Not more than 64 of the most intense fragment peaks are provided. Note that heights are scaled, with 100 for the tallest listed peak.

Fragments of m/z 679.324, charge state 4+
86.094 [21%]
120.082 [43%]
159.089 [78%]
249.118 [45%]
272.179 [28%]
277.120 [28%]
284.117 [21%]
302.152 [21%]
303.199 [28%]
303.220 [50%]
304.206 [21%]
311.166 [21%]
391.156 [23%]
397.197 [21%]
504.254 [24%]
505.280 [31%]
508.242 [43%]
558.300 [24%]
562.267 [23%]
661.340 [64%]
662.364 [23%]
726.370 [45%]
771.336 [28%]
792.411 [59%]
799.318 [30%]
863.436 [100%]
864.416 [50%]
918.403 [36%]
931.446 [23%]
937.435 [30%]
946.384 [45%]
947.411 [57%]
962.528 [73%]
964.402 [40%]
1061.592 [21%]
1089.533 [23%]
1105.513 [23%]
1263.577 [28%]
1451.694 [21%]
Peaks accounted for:
* 505.280 = y4
* 792.411 = y7
* 863.436 = y8
* 962.528 = y9
* 1061.592 = y10
* 726.370 = y13++
* 964.402 = b8
* 1263.577 = b10
* 1105.513 = b19++
* 302.152 = internal VAM
* 86.094 = immonium L/I
* 120.082 = immonium F
Call: EGDDRPFFWLFENVVAMGVSDKR (90%)
PTMs: none
Share of listed intensity explained: 36%
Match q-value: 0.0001
Protein: DNA (cytosine-5)-methyltransferase 3A (DNMT3A, Q9Y6K1)
Protein positions: 745-767
Precursor neutral mass: 2713.267 Da

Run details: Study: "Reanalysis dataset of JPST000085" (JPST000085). Taxonomy: Homo sapiens. Experimental condition: strain: 585A1 induced pluripotent stem cell line; material: cells. Proteins were cut into peptides with trypsin. Spectrometer: TripleTOF 5600.